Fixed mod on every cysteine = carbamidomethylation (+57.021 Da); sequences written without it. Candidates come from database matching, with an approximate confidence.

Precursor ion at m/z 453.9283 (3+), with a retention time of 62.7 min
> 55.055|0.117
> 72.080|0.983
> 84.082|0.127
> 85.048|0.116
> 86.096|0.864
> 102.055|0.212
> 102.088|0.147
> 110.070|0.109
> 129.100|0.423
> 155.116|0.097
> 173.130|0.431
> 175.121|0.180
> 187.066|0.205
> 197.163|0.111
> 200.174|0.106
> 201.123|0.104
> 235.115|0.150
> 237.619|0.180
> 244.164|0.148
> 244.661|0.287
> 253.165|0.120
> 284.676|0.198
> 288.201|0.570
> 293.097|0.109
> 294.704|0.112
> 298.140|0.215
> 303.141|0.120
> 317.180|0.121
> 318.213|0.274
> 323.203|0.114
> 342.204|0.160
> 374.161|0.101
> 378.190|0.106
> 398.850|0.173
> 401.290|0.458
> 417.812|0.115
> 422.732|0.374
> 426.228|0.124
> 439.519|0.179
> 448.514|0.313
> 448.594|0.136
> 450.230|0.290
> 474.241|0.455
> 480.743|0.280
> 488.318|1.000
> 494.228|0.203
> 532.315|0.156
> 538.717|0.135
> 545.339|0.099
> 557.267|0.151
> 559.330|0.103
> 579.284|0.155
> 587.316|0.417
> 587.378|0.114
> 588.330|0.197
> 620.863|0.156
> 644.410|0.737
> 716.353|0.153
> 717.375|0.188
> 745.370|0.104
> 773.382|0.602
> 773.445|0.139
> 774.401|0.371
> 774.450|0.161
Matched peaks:
175.121 → y1
288.201 → y2
401.290 → y3
488.318 → y4
244.661 → y4++
587.378 → y5
644.410 → y6
773.445 → y7
474.241 → b4
237.619 → b4++
587.316 → b5
716.353 → b6
773.382 → b7
378.190 → b7-H2O++
200.174 → a2
201.123 → int. SI
72.080 → V immonium
84.082 → K-NH3 immonium
86.096 → L/I immonium
102.055 → E immonium
Putative peptide: KVDMLEGVSIIR (prob. 99%)
Modifications: none | Mass error: +2.9 ppm | Bonds covered: 8 of 11 | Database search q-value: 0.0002 | Source protein: 60S ribosomal protein L9 (L484_002015, W9R3K0) | Neutral mass: 1358.763 Da | Residues whose order the peaks leave open: K1-M4

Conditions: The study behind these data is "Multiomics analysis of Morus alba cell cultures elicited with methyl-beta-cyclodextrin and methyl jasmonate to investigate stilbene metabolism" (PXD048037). Material from Morus alba was analysed. enzyme=trypsin. Spectra from 6550 iFunnel Q-TOF LC/MS, fragmentation method CID.